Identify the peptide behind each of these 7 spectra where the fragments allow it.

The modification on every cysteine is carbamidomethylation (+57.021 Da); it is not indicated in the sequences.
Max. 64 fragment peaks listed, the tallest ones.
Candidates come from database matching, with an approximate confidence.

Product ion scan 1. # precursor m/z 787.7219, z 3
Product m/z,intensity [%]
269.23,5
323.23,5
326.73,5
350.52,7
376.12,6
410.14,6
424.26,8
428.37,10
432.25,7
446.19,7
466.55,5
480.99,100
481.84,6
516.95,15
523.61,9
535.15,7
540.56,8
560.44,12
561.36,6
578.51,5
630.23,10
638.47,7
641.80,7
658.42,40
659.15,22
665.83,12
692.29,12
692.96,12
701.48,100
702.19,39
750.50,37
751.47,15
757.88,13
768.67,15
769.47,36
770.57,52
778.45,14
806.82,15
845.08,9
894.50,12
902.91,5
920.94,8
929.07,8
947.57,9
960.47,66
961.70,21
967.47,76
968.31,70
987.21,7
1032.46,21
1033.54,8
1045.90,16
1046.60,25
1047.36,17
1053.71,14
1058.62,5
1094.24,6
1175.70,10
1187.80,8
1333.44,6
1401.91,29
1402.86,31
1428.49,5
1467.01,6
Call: RVGDPPQPLPEEPM[Oxidation]E[Methyl]VQGAER
Confidence: 45%
Alternatives: RVGDPPQPLPEE[Methyl]PM[Oxidation]EVQGAER, probability 25%; RVGDPPQPLPE[Methyl]EPM[Oxidation]EVQGAER, probability 10%; anything else, probability 20%
These differ only in where the modification sits.
Labelled peaks, taking the likeliest candidate:
- b8^2, 424.26
- b4, 428.37
- y4, 432.25
- b9^2, 480.99
- y5, 560.44
- y5 iso1, 561.36
- b12^2, 658.42
- y12^2, 701.48
- b7, 750.50
- b7 iso1, 751.47
- y13^2, 757.88
- y14^2, 806.82
- b9, 960.47
- y17^2, 967.47
- y9, 1046.60
- y19^2, 1053.71
- y10, 1175.70
- y12, 1401.91
- y12 iso1, 1402.86

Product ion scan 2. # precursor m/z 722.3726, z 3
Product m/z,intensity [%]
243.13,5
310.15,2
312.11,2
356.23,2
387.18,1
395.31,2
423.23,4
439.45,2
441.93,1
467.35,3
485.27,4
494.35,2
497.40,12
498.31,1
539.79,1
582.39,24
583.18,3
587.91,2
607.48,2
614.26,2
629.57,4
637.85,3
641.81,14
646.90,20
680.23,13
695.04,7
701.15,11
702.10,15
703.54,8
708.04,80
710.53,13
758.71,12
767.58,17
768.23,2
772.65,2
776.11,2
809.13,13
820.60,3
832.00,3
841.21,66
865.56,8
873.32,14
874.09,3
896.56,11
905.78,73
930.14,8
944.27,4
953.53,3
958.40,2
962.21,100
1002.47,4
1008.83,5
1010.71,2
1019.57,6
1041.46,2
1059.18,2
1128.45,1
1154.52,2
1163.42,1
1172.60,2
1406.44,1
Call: [Delta:H(2)C(2)]-TDLEM[Oxidation]QIEGLKEELAYLK
Confidence: 90%
Alternatives: none in contention
Labelled peaks:
- b3, 356.23
- y3, 423.23
- b4-H2O, 467.35
- b4, 485.27
- y4, 494.35
- y8^2, 497.40
- y10^2, 582.39
- y5, 607.48
- b5-H2O, 614.26
- y11-H2O^2, 637.85
- b11-H2O^2 or y16^3, 641.81
- y11^2, 646.90
- y17^3, 680.23
- y12^2, 703.54
- y13-H2O^2, 758.71
- y13^2, 767.58
- y14-H2O^2, 832.00
- y14^2, 841.21
- y7, 865.56
- b7, 873.32
- y15-H2O^2, 896.56
- y15^2, 905.78
- y16^2, 962.21
- b8, 1002.47
- y17^2, 1019.57
- b9-H2O, 1041.46
- b10, 1172.60

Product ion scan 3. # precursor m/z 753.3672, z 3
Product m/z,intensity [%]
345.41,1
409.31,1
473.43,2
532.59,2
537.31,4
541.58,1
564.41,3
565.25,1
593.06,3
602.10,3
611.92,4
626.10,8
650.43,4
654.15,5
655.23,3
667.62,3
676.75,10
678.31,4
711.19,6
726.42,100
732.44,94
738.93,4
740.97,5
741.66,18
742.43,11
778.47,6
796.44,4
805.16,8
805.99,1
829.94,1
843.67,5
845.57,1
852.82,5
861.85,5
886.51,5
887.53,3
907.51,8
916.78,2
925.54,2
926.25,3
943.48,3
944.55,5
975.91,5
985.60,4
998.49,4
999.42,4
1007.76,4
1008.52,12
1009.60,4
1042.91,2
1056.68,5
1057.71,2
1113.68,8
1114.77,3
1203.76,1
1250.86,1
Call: TE[Methyl]ELNREVAGHTEQLQM[Oxidation]SR
Confidence: 40%
Alternatives: TEELNRE[Methyl]VAGHTEQLQM[Oxidation]SR, probability 25%; TEE[Methyl]LNREVAGHTEQLQM[Oxidation]SR, probability 15%; TEELNR[Methyl]EVAGHTEQLQM[Oxidation]SR, probability 5%
These differ only in where the modification sits.
Labelled peaks, taking the likeliest candidate:
- y3, 409.31
- y4, 537.31
- y10^2, 602.10
- b11^2, 626.10
- y5, 650.43
- b12^2, 676.75
- b13^2, 740.97
- y6, 778.47
- b14^2, 805.16
- y7, 907.51
- b16^2, 925.54
- b8, 985.60
- y17^2, 1007.76
- y8, 1008.52
- y8 iso1, 1009.60
- b9, 1056.68
- b9 iso1, 1057.71
- b10, 1113.68
- b10 iso1, 1114.77

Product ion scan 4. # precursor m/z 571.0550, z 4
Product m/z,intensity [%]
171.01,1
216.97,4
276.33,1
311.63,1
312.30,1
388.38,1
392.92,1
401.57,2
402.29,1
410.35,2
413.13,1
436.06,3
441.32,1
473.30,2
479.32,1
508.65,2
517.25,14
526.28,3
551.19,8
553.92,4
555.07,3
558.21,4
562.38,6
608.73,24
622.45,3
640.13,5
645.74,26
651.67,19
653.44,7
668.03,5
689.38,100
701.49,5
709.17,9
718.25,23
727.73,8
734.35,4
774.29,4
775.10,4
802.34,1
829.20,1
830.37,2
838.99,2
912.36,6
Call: TDLEM[Oxidation]QIEGLKE[Methyl]ELAYLKK
Confidence: 45%
Alternatives: TDLEM[Oxidation]QIEGLKEE[Methyl]LAYLKK, probability 30%; TDLEM[Oxidation]QIEGLK[Methyl]EELAYLKK, probability 5%; anything else, probability 20%
These differ only in where the modification sits.
Labelled peaks, taking the likeliest candidate:
- b2, 216.97
- y11^3, 436.06
- b9^2, 517.25
- y4, 551.19
- y15^3, 608.73
- y5, 622.45
- y16-H2O^3 or y16-NH3^3, 645.74
- y16^3, 651.67
- y11^2, 653.44
- y17^3, 689.38
- b12^2 or y12-H2O^2, 709.17
- y12^2, 718.25
- b6, 734.35

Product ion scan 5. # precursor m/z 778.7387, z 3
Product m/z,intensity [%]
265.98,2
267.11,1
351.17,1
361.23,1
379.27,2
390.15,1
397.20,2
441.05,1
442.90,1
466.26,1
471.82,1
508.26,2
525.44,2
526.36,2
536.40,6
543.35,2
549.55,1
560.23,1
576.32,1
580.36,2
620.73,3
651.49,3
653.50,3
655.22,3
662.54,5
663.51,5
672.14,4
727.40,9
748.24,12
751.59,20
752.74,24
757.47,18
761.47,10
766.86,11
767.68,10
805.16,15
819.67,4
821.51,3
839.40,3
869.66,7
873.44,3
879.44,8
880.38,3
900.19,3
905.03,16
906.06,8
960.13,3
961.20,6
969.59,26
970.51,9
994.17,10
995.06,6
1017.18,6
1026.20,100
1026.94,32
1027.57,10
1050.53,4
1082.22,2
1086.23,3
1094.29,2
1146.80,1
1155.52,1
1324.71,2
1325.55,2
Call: [Acetyl]-LKLEAELGNM[Oxidation]QGLVEDFKNK
Confidence: 85%
Alternatives: anything else, probability 15%
Labelled peaks:
- b3-H2O, 379.27
- y4, 536.40
- y5, 651.49
- b12^2, 672.14
- y19^3, 727.40
- y13^2, 748.24
- y14^2, 805.16
- b7-H2O, 821.51
- b7, 839.40
- y15^2, 869.66
- y7, 879.44
- y7 iso1, 880.38
- b16^2, 900.19
- y16^2, 905.03
- y17^2, 969.59
- y18-H2O^2, 1017.18
- y18^2, 1026.20

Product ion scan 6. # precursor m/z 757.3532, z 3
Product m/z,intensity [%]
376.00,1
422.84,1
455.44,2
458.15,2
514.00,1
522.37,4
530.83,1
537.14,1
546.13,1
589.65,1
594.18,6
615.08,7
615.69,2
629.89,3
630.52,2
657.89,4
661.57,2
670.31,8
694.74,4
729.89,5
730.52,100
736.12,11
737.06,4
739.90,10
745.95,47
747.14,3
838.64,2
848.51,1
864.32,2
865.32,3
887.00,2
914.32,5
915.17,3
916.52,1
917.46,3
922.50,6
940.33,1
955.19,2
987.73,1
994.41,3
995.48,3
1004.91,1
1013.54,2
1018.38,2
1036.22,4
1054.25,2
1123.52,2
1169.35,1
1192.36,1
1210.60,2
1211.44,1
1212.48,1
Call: QAVEM[Oxidation]KNDKSEEE[Methyl]QSSSSVK
Confidence: 30%
Alternatives: QAVEM[Oxidation]KNDKSEE[Methyl]EQSSSSVK, probability 5%; anything else, probability 65%
These differ only in where the modification sits.
Labelled peaks, taking the likeliest candidate:
- y6, 594.18
- y16^3, 615.08
- b11-H2O^2, 629.89
- y8, 865.32
- b8-H2O, 914.32
- b8-H2O iso1, 915.17
- y9, 994.41
- y9 iso1, 995.48
- y18^2, 1036.22

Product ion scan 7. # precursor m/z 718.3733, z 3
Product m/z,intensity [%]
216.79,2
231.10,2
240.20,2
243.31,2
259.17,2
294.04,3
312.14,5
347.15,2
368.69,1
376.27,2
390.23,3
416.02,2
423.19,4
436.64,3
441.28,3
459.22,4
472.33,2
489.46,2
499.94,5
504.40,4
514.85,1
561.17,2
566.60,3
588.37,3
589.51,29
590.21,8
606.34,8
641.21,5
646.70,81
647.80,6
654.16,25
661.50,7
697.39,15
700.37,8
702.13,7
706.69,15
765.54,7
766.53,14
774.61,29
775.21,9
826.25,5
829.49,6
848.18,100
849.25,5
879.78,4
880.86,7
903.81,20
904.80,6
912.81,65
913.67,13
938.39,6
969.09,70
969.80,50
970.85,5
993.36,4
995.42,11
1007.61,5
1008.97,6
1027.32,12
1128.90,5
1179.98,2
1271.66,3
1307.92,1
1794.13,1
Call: TDLEM[Oxidation]QIEGLKEE[Methyl]LAYLK
Confidence: 45%
Alternatives: TDLEM[Oxidation]QIEGLKE[Methyl]ELAYLK, probability 35%; anything else, probability 20%
These differ only in where the modification sits.
Labelled peaks, taking the likeliest candidate:
- y2-NH3, 243.31
- b3-H2O, 312.14
- y3, 423.19
- b4-H2O, 441.28
- b4, 459.22
- y8^2, 504.40
- b5-H2O, 588.37
- y10^2, 589.51
- b5, 606.34
- y16^3, 646.70
- y11^2, 654.16
- y13^2, 774.61
- b7-H2O, 829.49
- y14^2, 848.18
- y15-H2O^2 or y15-NH3^2, 903.81
- y15^2, 912.81
- y16^2, 969.09
- b17-H2O^2 or b17-NH3^2, 995.42
- y8, 1007.61

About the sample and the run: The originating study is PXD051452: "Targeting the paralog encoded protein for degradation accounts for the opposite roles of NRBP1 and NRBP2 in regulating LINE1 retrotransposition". This sample is of Homo sapiens origin. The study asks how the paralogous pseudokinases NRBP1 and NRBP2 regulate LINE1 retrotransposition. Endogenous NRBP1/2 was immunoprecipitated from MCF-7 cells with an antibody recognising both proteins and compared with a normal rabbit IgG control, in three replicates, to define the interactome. Digest: trypsin. Low-resolution MS/MS; allow 0.5 m/z on fragment masses.